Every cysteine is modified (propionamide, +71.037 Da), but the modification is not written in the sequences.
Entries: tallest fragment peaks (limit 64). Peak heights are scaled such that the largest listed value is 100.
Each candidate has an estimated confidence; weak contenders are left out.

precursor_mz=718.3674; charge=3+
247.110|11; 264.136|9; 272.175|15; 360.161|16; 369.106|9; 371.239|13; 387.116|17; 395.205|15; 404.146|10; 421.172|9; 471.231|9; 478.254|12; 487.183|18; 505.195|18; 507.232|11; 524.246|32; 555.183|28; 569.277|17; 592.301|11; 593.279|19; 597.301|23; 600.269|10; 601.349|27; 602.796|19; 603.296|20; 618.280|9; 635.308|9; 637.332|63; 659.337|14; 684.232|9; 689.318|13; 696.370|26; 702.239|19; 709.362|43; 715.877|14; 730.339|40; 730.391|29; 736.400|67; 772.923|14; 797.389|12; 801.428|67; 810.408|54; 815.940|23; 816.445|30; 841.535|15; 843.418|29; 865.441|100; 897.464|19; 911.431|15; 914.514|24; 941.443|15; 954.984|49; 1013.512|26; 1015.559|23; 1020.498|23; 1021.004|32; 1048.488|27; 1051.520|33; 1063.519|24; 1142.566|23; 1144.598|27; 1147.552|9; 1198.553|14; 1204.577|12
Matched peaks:
360.161: b3
569.277: y4
602.796: y10^2
603.296: y10^2 isotope
659.337: y11^2
715.877: y12^2
797.389: y6
815.940: y14^2
816.445: y14^2 isotope
897.464: y15^2
911.431: y7
954.984: y16^2
1020.498: y17^2
1021.004: y17^2 isotope
1048.488: y8
1147.552: y9
1204.577: y10
Interpretation: IMDYSLLLGVHNIDQHER
Match probability: 0.99
PTMs: none
Chemical formula: C94H149N27O29S
Theoretical neutral mass: 2152.0735 Da
Error: +3.2 ppm
Explained intensity: 23%
Bond coverage: 12 of 17
Protein match: Phosphatidylinositol 4-phosphate 5-kinase type-1 gamma (PIP5K1C, O60331)
Residues: 314-331
Residues the ladder does not order: S5-L6, I13-D14, Q15-R18

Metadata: In terms of species, the sample is from Homo sapiens. The sample: material: cerebral cortex; clinical group: chronic traumatic encephalopathy; extract: sarkosyl-insoluble fraction. The digesting enzyme was trypsin. Instrument | timsTOF Pro.